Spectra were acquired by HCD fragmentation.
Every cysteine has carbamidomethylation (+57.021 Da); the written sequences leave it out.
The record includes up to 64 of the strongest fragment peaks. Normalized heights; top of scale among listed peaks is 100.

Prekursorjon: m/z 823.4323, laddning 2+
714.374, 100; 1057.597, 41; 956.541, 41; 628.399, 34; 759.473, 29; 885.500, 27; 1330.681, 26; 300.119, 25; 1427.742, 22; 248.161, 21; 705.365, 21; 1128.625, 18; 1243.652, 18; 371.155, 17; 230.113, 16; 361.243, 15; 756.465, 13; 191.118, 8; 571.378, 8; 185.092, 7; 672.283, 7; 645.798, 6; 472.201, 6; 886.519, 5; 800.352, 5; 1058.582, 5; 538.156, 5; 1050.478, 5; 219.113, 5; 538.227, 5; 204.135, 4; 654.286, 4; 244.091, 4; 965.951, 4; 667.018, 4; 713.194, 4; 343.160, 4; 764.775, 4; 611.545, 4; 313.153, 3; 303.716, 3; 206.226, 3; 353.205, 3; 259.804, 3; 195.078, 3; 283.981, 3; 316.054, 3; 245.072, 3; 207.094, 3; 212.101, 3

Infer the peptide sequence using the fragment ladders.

The precursor sits at m/z 823.4323 with charge 2+, so the neutral mass is 1644.850 Da.

Beginning at water plus a proton (19.018), read the y ions from the C-terminus:
y2 248.161: +229.143 = tentatively K + T, order unknown
y3 361.243: +113.082 = L/I
y5 571.378: +210.135 = tentatively L/I + P, order unknown
y6 628.399: +57.021 = G
y7 756.465: +128.066 = Q
y8 885.500: +129.035 = E
y9 956.541: +71.041 = A
y10 1057.597: +101.056 = T
y11 1128.625: +71.028 = A
y12 1243.652: +115.027 = D
y13 1330.681: +87.029 = S
y14 1427.742: +97.061 = P
MH+ minus the last y ion: 218.12 = tentatively A + F, order unknown

These steps get as far as {218.12}PSDATAEQG{210.135}L{229.143}, leaving the gaps open. Mass does not tell L from I, so L stands for either.

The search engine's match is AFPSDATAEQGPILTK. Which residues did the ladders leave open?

218.12 = AF (calculated 218.106)
210.135 = PI (calculated 210.137)
229.143 = TK (calculated 229.143)
Total: 1644.836 Da calculated, 1644.850 Da from the precursor.

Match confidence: very strong
Peak annotations: 185.09 (int PS) | 191.12 (a_2) | 219.11 (b_2) | 248.16 (y_2) | 300.12 (int PSD) | 361.24 (y_3) | 371.16 (int PSDA) | 472.20 (int PSDAT) | 571.38 (y_5) | 628.40 (y_6) | 705.37 (y_14-H2O²⁺) | 714.37 (y_14²⁺) | 756.47 (y_7) | 885.50 (y_8) | 956.54 (y_9) | 1057.60 (y_10) | 1128.63 (y_11) | 1243.65 (y_12) | 1330.68 (y_13) | 1427.74 (y_14)